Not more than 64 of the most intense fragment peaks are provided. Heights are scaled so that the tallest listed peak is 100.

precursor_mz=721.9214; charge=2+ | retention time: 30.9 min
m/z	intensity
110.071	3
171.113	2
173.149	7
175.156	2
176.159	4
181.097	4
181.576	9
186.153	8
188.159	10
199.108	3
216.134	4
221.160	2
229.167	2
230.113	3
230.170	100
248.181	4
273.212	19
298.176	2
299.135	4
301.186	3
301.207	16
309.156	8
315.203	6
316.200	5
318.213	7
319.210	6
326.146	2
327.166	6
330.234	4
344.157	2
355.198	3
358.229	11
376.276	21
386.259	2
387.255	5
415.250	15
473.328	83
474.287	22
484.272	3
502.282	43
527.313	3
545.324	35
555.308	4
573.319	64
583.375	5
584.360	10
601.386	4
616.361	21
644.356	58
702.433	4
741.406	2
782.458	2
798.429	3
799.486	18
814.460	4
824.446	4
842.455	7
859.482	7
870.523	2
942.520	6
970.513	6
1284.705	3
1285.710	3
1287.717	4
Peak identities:
PT-CO internal	171.11
PT-H2O internal	181.10
PT internal	199.11
TQ internal	230.11
intact tag	230.17
a1	273.21
b1	301.21
PTQ-H2O internal	309.16
PTQ internal	327.17
a2	330.23
b2	358.23
y1	376.28
a3	387.26
b3	415.25
y2	473.33
a4	474.29
b4-H2O	484.27
b4	502.28
a5	545.32
b5-H2O	555.31
b5	573.32
y3-H2O	583.38
y3-NH3	584.36
y3	601.39
a6	616.36
b6	644.36
y4	702.43
b7	741.41
y5-NH3	782.46
y5	799.49
a8	814.46
b8-H2O	824.45
b8	842.46
y6	870.52
a9	942.52
b9	970.51
Putative peptide: [TMT6plex]-AGGSAAPTQPK[TMT6plex] 99%
PTMs: a TMT 6/10/11-plex tag on the N-terminus and a TMT 6/10/11-plex tag on K11; Bonds covered: 10 of 10; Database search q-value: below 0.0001; Protein: H1.10 linker histone (H1f10, A0A991ENW0); Residues: 75-85

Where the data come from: Species of origin: Mus musculus. Experimental condition: strain: C57BL/6J background; material: hippocampus; time: postnatal day 20; extract: total proteome (phospho-enrichment flow-through), high-pH reversed-phase fraction; tmt mix: 5 control and 5 Ndr1/2 double knockout hippocampi; fraction: high-pH fraction 4. The enzyme used for digestion was trypsin. Precursors were fragmented using HCD; instrument: Orbitrap Eclipse.